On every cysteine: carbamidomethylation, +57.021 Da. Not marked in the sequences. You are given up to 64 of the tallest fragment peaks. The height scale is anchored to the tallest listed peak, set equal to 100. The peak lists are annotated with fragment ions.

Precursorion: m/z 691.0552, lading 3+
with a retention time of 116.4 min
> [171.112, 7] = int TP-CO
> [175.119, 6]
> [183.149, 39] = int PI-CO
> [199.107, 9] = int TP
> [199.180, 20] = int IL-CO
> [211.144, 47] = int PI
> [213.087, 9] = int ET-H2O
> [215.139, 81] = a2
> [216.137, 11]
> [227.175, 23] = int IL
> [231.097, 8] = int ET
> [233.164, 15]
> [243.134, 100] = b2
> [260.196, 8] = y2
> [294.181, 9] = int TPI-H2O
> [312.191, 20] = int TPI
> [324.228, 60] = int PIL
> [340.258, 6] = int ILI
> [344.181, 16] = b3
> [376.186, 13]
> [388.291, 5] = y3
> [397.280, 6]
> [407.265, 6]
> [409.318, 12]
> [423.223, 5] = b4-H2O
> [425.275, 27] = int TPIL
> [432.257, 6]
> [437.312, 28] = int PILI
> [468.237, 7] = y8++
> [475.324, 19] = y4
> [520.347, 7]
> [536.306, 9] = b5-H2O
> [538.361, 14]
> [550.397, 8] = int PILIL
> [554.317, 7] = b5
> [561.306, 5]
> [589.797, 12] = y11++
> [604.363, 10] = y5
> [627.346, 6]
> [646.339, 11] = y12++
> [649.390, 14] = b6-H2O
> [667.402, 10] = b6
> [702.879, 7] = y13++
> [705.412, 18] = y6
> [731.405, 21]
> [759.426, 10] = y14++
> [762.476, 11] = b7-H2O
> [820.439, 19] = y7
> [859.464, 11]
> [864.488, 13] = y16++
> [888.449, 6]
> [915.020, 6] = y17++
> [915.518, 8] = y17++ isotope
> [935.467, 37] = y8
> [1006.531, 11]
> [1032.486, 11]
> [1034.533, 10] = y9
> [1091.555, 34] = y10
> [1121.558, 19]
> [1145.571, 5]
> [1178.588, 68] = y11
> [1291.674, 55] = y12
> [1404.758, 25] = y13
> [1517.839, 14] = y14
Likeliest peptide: IETPILILSGVDDTESKIK
Confidence: 99%
Bond coverage: 15 of 18
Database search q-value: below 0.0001
Source protein: DNA-binding response regulator CtrA (ctrA, Q5LST7)
Species: Ruegeria pomeroyi
Observed mass: 2070.144 Da
Order not fixed by the main ion series: I1-E2, P4-I5, I18-K19

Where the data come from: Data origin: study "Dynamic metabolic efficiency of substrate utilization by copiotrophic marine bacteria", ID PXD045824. The study's record names Alteromonas macleodii and Ruegeria pomeroyi DSS-3. Experimental condition: strain: DSS-3; material: cells; medium: acetate. Cleaved with trypsin. Acquisition instrument: Orbitrap Fusion.